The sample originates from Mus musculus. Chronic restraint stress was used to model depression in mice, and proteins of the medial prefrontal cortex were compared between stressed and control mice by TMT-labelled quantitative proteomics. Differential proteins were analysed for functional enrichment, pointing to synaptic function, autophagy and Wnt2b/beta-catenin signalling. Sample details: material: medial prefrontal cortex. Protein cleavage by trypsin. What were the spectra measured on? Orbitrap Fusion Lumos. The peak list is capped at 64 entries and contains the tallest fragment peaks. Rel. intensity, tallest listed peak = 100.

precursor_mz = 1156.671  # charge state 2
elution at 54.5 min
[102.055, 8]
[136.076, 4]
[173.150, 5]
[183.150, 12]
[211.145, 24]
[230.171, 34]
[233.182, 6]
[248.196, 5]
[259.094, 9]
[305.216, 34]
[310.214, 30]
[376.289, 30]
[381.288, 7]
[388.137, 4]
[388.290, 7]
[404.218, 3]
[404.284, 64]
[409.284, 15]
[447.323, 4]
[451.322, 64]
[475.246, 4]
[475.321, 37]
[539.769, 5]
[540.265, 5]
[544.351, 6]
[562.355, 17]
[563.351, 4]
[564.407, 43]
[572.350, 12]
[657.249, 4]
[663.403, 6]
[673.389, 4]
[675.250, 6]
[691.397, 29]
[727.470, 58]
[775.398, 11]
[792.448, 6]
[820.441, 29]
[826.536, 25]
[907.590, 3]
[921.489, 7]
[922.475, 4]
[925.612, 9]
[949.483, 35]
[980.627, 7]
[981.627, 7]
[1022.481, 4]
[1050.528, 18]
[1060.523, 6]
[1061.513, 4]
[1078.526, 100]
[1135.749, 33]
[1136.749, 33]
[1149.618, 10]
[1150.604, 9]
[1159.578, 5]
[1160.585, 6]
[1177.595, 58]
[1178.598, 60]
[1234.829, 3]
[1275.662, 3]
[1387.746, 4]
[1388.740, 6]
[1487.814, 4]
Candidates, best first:
1. (+304.21)-VASEEEEVPLVVYLK(+304.21) [0.99]
PTMs: a TMTpro tag on the N-terminus and a TMTpro tag on K15
Calculated monoisotopic mass: 2311.3172 Da
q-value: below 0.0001
Assignments:
- Imm-E, 102.055
- Imm-Y, 136.076
- int PL-CO, 183.150
- int PL, 211.145
- int EE, 259.094
- cleaved tag, 305.216
- int VPL, 310.214
- a1, 376.289
- int EEE, 388.137
- b1, 404.284
- int VPLV, 409.284
- a2, 447.323
- y1, 451.322
- b2, 475.321
- b3, 562.355
- y2, 564.407
- int PLVVY, 572.350
- a4, 663.403
- b4-H2O, 673.389
- b4, 691.397
- y3, 727.470
- a5, 792.448
- b5, 820.441
- y4, 826.536
- a6, 921.489
- y5, 925.612
- b6, 949.483
- a7, 1050.528
- b7-H2O, 1060.523
- b7, 1078.526
- y7, 1135.749
- y7 M+1, 1136.749
- b8-H2O, 1159.578
- b8-H2O M+1, 1160.585
- b8, 1177.595
- b8 M+1, 1178.598